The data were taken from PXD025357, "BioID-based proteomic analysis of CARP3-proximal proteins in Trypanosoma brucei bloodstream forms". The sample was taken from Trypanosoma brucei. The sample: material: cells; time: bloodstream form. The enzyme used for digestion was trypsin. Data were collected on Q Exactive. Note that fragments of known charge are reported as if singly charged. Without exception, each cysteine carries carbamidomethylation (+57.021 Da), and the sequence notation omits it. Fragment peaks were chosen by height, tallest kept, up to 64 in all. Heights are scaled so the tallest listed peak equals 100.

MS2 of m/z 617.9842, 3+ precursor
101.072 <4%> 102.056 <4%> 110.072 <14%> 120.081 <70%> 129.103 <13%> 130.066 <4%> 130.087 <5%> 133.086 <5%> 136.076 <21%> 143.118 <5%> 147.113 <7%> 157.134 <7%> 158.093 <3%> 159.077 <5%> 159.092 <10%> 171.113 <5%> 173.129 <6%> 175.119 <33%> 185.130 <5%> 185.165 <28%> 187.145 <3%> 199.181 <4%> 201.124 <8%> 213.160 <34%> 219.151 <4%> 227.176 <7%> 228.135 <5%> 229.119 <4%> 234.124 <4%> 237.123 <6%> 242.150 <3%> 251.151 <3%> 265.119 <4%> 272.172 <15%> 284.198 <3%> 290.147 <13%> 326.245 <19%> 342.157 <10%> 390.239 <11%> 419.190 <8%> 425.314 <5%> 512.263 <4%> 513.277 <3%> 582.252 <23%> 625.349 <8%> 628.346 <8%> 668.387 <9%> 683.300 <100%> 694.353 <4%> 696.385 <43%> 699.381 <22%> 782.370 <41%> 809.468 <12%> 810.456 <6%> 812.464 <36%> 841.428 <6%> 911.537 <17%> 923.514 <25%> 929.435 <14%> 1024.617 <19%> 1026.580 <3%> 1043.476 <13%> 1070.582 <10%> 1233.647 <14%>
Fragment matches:
y1: 175.119
y2: 290.147
y3: 419.190
y4: 582.252
y5: 683.300
y6: 782.370
y7: 929.435
y8: 1043.476
b3: 342.157
b5: 512.263
b6: 625.349
b7: 696.385
b8: 809.468
b9: 923.514
b10: 1070.582
y1-NH3: 158.093
a7: 668.387
int. LG-CO: 143.118
int. LA-CO: 157.134
int. LG: 171.113
int. VT-CO: 173.129
int. LA: 185.130
int. VT: 201.124
int. IN: 228.135
int. TY-CO: 237.123
int. GLA: 242.150
int. HL: 251.151
int. TY: 265.119
int. LGL: 284.198
imm E: 102.056
imm H: 110.072
imm F: 120.081
imm Y: 136.076
Top hit: FGHLGLAINFVTYEDR
Reliability: very strong, 99%
Modified residues: none
Mass error: -0.4 ppm
Intensity explained: 62%
Bond coverage: 12 of 15
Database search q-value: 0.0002
From protein: Probable eukaryotic initiation factor 4A (Tb10.70.3290, Q38BK1)
Residues: 363-378
Neutral mass: 1850.931 Da
Residues whose order the peaks leave open: F1-H3, L4-G5